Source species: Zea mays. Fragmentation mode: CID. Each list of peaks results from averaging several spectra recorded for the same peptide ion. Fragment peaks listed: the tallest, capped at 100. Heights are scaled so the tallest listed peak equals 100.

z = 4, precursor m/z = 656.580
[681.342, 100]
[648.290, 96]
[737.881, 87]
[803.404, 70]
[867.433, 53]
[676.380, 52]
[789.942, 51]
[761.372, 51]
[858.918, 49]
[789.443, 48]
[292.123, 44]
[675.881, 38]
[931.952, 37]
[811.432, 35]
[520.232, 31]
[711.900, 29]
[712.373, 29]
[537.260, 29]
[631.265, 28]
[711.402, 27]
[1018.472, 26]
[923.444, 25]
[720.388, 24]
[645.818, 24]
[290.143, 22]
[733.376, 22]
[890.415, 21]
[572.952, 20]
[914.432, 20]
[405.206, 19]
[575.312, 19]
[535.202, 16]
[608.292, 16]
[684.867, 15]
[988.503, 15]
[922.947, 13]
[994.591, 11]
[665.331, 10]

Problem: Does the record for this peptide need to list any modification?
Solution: No, there is none to report.

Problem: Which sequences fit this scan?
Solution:
1) YQIDQIEQMIAQDHVVHWELK: 99%

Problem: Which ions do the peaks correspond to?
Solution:
292.123: b2+
405.206: b3+
520.232: b4+
575.312: y4+
631.265: b5-NH3+
645.818: y10++
648.290: b5+
681.342: y11++
712.373: y5+
733.376: a6+
737.881: y12++
761.372: b6+
803.404: y13++
811.432: y6+
858.918: y14-NH3++
867.433: y14++
890.415: b7+
922.947: y15-H2O++
923.444: y15-NH3++
931.952: y15++
988.503: y16++
1018.472: b8+

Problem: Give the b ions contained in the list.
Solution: b2, b3, b4, b5, b6, b7 and b8.

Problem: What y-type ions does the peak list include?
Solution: y4, y5, y6, y10, y11, y12, y13, y14, y15 and y16.

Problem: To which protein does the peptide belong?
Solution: Small ribosomal subunit protein uS13m (RPS13, P08977), residues 51 to 71.